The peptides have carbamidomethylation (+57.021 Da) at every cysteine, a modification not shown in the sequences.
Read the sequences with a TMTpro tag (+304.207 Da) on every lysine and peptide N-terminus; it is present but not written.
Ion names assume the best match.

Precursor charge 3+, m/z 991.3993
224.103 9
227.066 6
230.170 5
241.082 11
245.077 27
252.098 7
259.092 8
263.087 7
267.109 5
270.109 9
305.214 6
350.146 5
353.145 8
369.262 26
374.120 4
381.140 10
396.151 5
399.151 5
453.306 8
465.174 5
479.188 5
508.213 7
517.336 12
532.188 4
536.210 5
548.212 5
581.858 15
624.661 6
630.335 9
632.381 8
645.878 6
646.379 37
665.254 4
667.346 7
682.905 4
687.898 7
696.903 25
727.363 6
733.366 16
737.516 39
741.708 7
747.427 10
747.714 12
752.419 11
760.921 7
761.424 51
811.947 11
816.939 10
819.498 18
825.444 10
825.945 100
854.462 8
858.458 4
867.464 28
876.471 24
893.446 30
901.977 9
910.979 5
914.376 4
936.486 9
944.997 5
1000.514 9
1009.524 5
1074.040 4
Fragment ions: [(241.08, "int. EE-H2O"), (245.08, "y2-H2O"), (259.09, "int. EE"), (263.09, "y2"), (305.21, "whole tag"), (369.26, "b1^2"), (374.12, "y3-H2O"), (453.31, "b3^2"), (517.34, "b4^2"), (532.19, "y5-H3PO4"), (581.86, "b5^2"), (646.38, "b6^2"), (687.90, "b7-H2O^2"), (696.90, "b7^2"), (737.52, "b1"), (752.42, "b8-H2O^2"), (761.42, "b8^2"), (816.94, "b9-H2O^2"), (825.95, "b9^2"), (867.46, "b10-H2O^2"), (876.47, "b10^2"), (910.98, "b11-H3PO4^2")]
Top candidate: KPAQEETEETS(ph)S(ph)QES(ph)AEED (45%); KPAQEETEET(ph)SS(ph)QES(ph)AEED (35%); KPAQEET(ph)EETSS(ph)QES(ph)AEED (5%)
Source protein: High mobility group protein HMGI-C (HMGA2, P52926) | Location: 91-109 | Organism: Homo sapiens

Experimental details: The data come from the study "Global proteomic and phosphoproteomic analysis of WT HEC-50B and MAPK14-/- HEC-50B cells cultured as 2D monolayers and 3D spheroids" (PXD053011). The sample was sourced from Homo sapiens. Sample conditions: strain: HEC-50B; material: cells; time: 12 days culture; extract: phosphopeptides (Fe-NTA enrichment); mixed conditions: wild type and MAPK14 knockout, 2D monolayer and 3D spheroid; fraction: 2. The digestion used trypsin. Recorded with HCD fragmentation (instrument: Orbitrap Exploris 480).